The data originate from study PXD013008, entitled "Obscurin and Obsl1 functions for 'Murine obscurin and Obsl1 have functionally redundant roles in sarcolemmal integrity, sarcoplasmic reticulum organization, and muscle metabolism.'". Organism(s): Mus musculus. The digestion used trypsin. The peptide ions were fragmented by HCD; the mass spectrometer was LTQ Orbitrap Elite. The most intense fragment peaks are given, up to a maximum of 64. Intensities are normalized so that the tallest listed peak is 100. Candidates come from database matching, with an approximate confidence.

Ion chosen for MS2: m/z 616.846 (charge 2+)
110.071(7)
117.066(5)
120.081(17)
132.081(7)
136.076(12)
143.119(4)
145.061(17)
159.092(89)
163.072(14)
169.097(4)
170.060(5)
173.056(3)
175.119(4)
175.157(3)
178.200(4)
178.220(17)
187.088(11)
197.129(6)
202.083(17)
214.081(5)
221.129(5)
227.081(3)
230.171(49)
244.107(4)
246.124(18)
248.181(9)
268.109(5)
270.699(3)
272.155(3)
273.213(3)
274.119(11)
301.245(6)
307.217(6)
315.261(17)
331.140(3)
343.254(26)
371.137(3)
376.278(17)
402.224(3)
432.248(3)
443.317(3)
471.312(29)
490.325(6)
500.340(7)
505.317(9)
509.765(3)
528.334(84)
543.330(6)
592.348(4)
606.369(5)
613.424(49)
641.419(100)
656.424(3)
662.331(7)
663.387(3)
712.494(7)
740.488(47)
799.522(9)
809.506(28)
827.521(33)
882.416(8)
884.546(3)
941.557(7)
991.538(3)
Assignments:
641.42: b4
159.09: Imm-W
528.33: b3
613.42: a4
230.17: tag ion
740.49: b5
827.52: b6
471.31: b2
809.51: b6-H2O
343.25: b1
246.12: int SW-CO
145.06: y2-H2O
315.26: a1
202.08: y3-H2O
163.07: y2
274.12: int SW
799.52: a6
500.34: a3
712.49: a5
244.11: int WG
443.32: a2
331.14: int SWG
Suggested sequence: (+229.16)-LQGIVSWGSG (confidence 0.99)
Chemical formula: C53[13C]4H90N13[15N]O16
Bond coverage: 7 of 9
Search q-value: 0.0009
Order taken from the database: W7-G8, S9-G10